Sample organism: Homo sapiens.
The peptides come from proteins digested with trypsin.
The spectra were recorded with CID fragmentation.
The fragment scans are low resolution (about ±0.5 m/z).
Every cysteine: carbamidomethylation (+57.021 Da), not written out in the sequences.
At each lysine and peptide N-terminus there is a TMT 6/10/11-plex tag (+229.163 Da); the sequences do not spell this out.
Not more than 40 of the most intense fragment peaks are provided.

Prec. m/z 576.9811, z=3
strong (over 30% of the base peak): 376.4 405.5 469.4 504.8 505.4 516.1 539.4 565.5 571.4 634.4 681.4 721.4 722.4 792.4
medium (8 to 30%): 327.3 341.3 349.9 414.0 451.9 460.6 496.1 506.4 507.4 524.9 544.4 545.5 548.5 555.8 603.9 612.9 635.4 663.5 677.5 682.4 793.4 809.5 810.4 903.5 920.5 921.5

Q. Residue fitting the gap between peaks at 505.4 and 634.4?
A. A difference of 129.0 is observed; it matches glutamate (E), residue mass 129.0.

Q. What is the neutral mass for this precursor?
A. Evaluating 3 × (m/z − 1.00728) gives 1727.921 Da.

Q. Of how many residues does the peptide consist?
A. 11 residues.

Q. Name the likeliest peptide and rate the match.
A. VQSHQQASEEK (99%)

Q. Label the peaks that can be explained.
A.
376.4 → y1
505.4 → y2
634.4 → y3
721.4 → y4
792.4 → y5
920.5 → y6
524.9 → y7++
544.4 → b3
681.4 → b4
341.3 → b4++
809.5 → b5
405.5 → b5++
469.4 → b6++
504.8 → b7++
548.5 → b8++
612.9 → b9++
677.5 → b10++
663.5 → b4-H2O
539.4 → b8-H2O++
603.9 → b9-H2O++
571.4 → precursor-H2O+++
506.4 → y2 isotope
635.4 → y3 isotope
682.4 → b4 isotope
722.4 → y4 isotope
793.4 → y5 isotope
810.4 → b5 isotope
921.5 → y6 isotope

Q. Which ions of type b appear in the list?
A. b3, b4, b5, b6, b7, b8, b9 and b10.

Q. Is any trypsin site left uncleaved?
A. There are none.